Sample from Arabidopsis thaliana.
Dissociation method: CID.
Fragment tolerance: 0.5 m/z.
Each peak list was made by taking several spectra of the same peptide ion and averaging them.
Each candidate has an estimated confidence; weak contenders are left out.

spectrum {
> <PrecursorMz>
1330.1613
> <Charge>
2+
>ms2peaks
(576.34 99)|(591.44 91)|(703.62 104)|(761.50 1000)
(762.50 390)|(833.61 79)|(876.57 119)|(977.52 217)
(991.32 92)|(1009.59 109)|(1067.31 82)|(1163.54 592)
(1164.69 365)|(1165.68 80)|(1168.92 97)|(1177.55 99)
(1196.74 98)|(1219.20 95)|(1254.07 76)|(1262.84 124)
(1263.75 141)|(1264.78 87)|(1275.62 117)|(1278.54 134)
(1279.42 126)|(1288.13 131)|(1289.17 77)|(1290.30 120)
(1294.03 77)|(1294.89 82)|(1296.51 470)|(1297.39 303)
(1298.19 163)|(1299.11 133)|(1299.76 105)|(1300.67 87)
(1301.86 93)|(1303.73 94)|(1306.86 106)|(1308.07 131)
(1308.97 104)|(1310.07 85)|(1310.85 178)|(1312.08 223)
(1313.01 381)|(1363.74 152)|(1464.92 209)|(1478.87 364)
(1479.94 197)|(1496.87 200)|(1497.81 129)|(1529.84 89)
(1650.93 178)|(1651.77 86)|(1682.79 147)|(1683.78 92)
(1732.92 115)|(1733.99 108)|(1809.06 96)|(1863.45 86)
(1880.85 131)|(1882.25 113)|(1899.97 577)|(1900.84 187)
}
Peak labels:
761.50	y7
1163.54	y10
1296.51	b10
762.50	y7 iso1
1164.69	y10 iso1
1478.87	b12-H2O
1297.39	b10 iso1
977.52	y9
1464.92	y13
1496.87	b12
1479.94	b12-H2O iso1
1650.93	y14
1363.74	y12
1682.79	b13
1278.54	b10-H2O
1880.85	b15-H2O
1497.81	b12 iso1
1279.42	b10-H2O iso1
1262.84	y11
876.57	y8
1009.59	b8
576.34	b3
1177.55	b9-H2O
1809.06	y16
1683.78	b13 iso1
591.44	y5
1651.77	y14 iso1
833.61	b6-H2O
Possible sequences: {"(itraq8)-AAESSTGTWTTVWTDGLTSLDR": "secure, 99%"}
Modified residues: an iTRAQ 8-plex tag on the N-terminus | Calculated monoisotopic mass: 2658.3080 Da | Bonds covered: 11 of 21 | Residues whose order the peaks leave open: A1-E3, S4-T6, G7-T8, G16-L17, T18-R22